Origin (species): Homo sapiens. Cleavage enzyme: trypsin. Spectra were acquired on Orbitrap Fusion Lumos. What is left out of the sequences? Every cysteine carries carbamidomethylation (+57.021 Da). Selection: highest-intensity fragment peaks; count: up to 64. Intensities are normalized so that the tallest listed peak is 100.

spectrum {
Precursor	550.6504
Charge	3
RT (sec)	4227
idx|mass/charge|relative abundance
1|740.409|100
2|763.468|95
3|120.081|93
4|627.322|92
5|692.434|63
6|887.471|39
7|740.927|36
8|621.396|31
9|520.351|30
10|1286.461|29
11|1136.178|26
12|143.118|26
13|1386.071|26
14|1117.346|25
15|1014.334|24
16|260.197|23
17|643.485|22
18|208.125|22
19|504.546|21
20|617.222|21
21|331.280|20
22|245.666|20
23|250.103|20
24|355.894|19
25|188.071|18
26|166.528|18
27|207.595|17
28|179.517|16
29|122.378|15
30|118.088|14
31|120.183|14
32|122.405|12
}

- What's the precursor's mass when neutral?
  The calculation (m/z − 1.00728) × 3 returns 1648.929 Da.

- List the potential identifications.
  {"GIQRGDLFAATFLIK": "99%"}

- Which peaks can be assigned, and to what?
  120.081 imm(F) | 143.118 a2 | 260.197 y2 | 520.351 y4 | 621.396 y5 | 627.322 b6 | 692.434 y6 | 740.409 b7 | 763.468 y7 | 887.471 b8